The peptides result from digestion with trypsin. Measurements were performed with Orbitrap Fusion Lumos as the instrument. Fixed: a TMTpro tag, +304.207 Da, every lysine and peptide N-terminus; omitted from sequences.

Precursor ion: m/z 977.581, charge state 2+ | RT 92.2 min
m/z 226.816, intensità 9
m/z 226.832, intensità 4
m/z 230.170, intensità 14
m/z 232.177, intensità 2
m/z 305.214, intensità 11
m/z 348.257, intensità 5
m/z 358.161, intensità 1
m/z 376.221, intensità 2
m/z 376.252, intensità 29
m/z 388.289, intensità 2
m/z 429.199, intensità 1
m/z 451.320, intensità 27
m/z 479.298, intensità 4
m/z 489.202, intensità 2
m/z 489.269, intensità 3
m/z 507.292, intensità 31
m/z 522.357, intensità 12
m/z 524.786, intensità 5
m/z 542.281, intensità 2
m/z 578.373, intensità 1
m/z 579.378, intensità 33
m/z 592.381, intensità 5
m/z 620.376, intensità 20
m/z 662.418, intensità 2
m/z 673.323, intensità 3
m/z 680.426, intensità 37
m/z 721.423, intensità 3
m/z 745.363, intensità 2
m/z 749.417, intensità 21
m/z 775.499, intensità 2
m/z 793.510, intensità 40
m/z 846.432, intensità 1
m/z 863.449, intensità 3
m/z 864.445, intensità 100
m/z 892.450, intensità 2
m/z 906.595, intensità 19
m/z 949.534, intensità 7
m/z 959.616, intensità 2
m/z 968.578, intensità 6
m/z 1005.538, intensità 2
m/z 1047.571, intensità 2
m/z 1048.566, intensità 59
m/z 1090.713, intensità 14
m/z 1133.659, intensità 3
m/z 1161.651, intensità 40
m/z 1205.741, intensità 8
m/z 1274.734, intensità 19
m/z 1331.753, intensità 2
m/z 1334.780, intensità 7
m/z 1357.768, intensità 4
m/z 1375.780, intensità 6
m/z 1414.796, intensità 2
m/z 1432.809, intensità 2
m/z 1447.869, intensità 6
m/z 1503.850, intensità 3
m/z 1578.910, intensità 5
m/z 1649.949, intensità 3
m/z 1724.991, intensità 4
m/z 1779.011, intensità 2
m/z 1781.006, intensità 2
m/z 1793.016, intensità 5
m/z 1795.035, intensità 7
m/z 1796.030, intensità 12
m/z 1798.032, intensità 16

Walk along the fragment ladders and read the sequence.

The neutral mass calculated from the precursor m/z 977.581 and charge 2+ is 1953.147 Da.

From the C-terminus, the y series, with water plus one proton (19.018) as its origin:
y1 451.320: +432.302 = K(+304.21)
y2 522.357: +71.037 = A
y3 579.378: +57.021 = G
y4 680.426: +101.048 = T
y5 793.510: +113.084 = L/I
y6 906.595: +113.085 = L/I
y8 1090.713: +184.118 = a gap that may be A + L/I (this step gives no order)
y9 1205.741: +115.028 = D
y10 1334.780: +129.039 = E
y11 1447.869: +113.089 = L/I
y12 1578.910: +131.041 = M
From the last y ion to the intact peptide (MH+): 375.24 = A with the terminal +304.21

Take a proton (1.007) as the start and read the b series from the N-terminus:
b1 376.252: +375.245 = A with the terminal +304.21
b2 507.292: +131.040 = M
b3 620.376: +113.084 = L/I
b4 749.417: +129.041 = E
b5 864.445: +115.028 = D
b7 1048.566: +184.121 = a gap that may be A + L/I (this step gives no order)
b8 1161.651: +113.085 = L/I
b9 1274.734: +113.083 = L/I
b10 1375.780: +101.046 = T
b11 1432.809: +57.029 = G
b12 1503.850: +71.041 = A
The gap from the last b ion to the whole peptide (MH+, less water) is 432.29, which corresponds to K(+304.21)

That gives AMLED<184.121>LLTGAK; these steps do not settle the rest. L stands for leucine or isoleucine, which have the same mass.

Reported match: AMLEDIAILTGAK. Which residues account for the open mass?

The gap of 184.121 is IA, calculated 184.121.
Calculated mass 1953.147 Da; observed 1953.147 Da.

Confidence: very high
Ions assigned:
* 864.445 = b_5
* 1048.566 = b_7
* 1161.651 = b_8
* 793.510 = y_5
* 680.426 = y_4
* 579.378 = y_3
* 507.292 = b_2
* 376.252 = b_1
* 451.320 = y_1
* 749.417 = b_4
* 620.376 = b_3
* 906.595 = y_6
* 1274.734 = b_9
* 1090.713 = y_8
* 522.357 = y_2
* 305.214 = cleaved tag
* 1205.741 = y_9
* 1334.780 = y_10
* 968.578 = precursor-18^2
* 1375.780 = b_10
* 1447.869 = y_11
* 1578.910 = y_12
* 348.257 = a_1
* 592.381 = a_3
* 479.298 = a_2
* 1357.768 = b_10-18
* 1503.850 = b_12
* 1133.659 = a_8
* 721.423 = a_4
* 1432.809 = b_11
* 1414.796 = b_11-18
* 489.202 = int. MLED
* 959.616 = y_7-18
* 775.499 = y_5-18
* 662.418 = y_4-18
* 846.432 = b_5-18
* 429.199 = int. EDIA
* 358.161 = int. LED